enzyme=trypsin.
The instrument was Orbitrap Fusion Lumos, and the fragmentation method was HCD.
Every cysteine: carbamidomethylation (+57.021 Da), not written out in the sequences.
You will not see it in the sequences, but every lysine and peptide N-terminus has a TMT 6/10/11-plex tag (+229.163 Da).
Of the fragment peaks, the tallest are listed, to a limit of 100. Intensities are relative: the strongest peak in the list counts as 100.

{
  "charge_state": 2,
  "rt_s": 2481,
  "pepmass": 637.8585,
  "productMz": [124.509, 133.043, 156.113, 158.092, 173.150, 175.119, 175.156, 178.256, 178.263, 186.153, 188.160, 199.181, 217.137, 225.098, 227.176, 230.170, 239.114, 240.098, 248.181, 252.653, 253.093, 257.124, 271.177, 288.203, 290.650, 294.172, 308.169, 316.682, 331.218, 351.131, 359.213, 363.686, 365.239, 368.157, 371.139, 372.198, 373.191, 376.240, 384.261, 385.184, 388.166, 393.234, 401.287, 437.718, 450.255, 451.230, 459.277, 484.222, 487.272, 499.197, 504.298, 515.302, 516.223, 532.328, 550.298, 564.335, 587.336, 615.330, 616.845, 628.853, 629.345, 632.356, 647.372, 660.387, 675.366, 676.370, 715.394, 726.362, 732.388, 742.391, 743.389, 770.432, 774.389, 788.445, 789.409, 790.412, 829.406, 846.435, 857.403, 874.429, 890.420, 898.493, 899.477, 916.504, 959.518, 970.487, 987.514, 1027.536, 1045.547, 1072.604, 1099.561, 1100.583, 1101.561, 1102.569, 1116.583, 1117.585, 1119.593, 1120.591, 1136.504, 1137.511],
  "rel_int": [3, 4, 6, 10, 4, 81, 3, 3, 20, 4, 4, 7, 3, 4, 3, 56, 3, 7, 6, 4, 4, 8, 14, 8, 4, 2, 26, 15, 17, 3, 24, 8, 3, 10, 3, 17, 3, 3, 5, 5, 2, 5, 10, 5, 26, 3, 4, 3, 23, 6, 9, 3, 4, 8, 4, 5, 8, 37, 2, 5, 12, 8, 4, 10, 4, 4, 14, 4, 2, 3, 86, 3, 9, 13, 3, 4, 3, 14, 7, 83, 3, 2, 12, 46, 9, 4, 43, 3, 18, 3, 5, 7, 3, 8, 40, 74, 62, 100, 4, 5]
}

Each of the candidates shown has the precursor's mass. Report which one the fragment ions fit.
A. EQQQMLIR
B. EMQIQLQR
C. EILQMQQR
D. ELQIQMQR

Result: A, EQQQMLIR. For the b and y ions, the match counts are 13 for A, 5 for B, 4 for C and 5 for D.

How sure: firm, 99%
Ions assigned:
158.092	y1-NH3
175.119	y1
199.181	LI-CO internal
227.176	LI internal
230.170	intact tag
257.124	QQ internal
271.177	y2-NH3
288.203	y2
331.218	a1
359.213	b1
373.191	QML internal
384.261	y3-NH3
385.184	QQQ internal
388.166	QQM internal
401.287	y3
459.277	a2
487.272	b2
515.302	y4-NH3
516.223	QQQM internal
532.328	y4
587.336	a3
615.330	b3
628.853	precursor-H2O^2
629.345	precursor-NH3^2
660.387	y5
715.394	a4
726.362	b4-NH3
743.389	b4
788.445	y6
846.435	a5
857.403	b5-NH3
874.429	b5
899.477	y7-NH3
916.504	y7
959.518	a6
970.487	b6-NH3
987.514	b6
Likely also present: YGPQGGCADHSVFER [z=3] - b2 450.255, y3 451.230, y4 550.298, b4 675.366, b5 732.388, y6 774.389, b6 789.409